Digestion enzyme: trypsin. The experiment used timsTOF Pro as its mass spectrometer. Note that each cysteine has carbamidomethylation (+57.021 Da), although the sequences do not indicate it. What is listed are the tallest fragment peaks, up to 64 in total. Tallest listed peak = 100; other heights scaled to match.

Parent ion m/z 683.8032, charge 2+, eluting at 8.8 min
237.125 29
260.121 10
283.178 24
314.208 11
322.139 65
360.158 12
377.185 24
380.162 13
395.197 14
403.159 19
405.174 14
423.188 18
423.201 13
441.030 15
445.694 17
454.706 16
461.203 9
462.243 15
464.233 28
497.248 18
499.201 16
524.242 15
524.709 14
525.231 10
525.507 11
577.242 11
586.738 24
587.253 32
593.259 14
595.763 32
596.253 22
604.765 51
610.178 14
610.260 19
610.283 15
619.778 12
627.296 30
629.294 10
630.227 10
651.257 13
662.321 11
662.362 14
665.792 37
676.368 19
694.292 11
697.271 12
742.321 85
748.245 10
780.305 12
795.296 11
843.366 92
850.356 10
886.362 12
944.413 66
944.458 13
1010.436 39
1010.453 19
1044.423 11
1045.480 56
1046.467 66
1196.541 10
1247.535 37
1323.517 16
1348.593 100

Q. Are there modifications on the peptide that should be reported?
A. No, none.

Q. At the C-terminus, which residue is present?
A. Lysine, written K.

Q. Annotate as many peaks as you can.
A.
| m/z | ion |
|---|---|
| 322.139 | b3 |
| 405.174 | b4-H2O |
| 423.188 | b4 |
| 464.233 | y4 |
| 524.242 | b5 |
| 595.763 | y10-H2O^2+ |
| 596.253 | y10-NH3^2+ |
| 604.765 | y10^2+ |
| 610.283 | y5-NH3 |
| 627.296 | y5 |
| 742.321 | y6 |
| 843.366 | y7 |
| 944.413 | y8 |
| 1045.480 | y9 |
| 1247.535 | y11-H2O |

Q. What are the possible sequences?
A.
1) TGYTTTDYTSEK (99%)

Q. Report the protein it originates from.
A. Glutathione synthetase GSH2 (GSH2, Q08220), residues 286 to 297.

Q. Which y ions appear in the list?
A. y4, y5, y6, y7, y8, y9 and y10.